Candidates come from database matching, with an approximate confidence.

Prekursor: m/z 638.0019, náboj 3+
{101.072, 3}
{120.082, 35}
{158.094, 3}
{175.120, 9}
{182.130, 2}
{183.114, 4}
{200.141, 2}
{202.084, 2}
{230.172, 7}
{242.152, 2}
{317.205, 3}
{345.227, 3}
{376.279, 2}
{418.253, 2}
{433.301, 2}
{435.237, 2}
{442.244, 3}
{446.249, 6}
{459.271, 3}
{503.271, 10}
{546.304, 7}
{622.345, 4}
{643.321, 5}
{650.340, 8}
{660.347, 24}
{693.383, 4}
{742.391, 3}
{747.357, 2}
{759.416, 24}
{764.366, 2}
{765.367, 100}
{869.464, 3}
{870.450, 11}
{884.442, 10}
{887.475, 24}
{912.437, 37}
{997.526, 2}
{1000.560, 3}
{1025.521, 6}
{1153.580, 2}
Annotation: imm. Q (101.072); imm. F (120.082); y1-NH3 (158.094); y1 (175.120); int. NS (202.084); intact tag (230.172); int. IQ (242.152); b1 (317.205); y3 (345.227); a2 (418.253); y8-H2O 2+ (435.237); y4-NH3 (442.244); b2 (446.249); y4 (459.271); b3 (503.271); y5 (546.304); a4 (622.345); y6-NH3 (643.321); b4 (650.340); y6 (660.347); y7-NH3 (742.391); b5-H2O (747.357); y7 (759.416); b5 (765.367); y8-H2O (869.464); y8-NH3 (870.450); a6 (884.442); y8 (887.475); b6 (912.437); a7 (997.526); y9 (1000.560); b7 (1025.521); b8 (1153.580)
Suggested sequence: (tmt)-SEGFDFIQVNSNGLR
How sure: 99%
Alternatives: none in contention
PTMs: a TMT 6/10/11-plex tag on the N-terminus; Chemical formula: C81[13C]4H131N22[15N]O27; Calculated mass: 1910.9689 Da; Mass error: +7.8 ppm; Share of listed intensity explained: 95%; Cleavages seen: 13 of 14; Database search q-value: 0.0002; Protein match: Radical SAM domain protein (Dhaf_3141, B8G0A3); Location: 163-177; Neutral mass: 1910.984 Da

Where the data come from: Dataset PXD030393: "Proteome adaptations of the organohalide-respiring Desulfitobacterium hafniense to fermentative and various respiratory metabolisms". This one is from Desulfitobacterium hafniense DCB-2. The sample: strain: DCB-2; material: cells; extract: OFF-Gel peptide fraction; fraction: 01. Proteins were proteolysed with trypsin. Instrument: Orbitrap Fusion Lumos; fragmentation: HCD.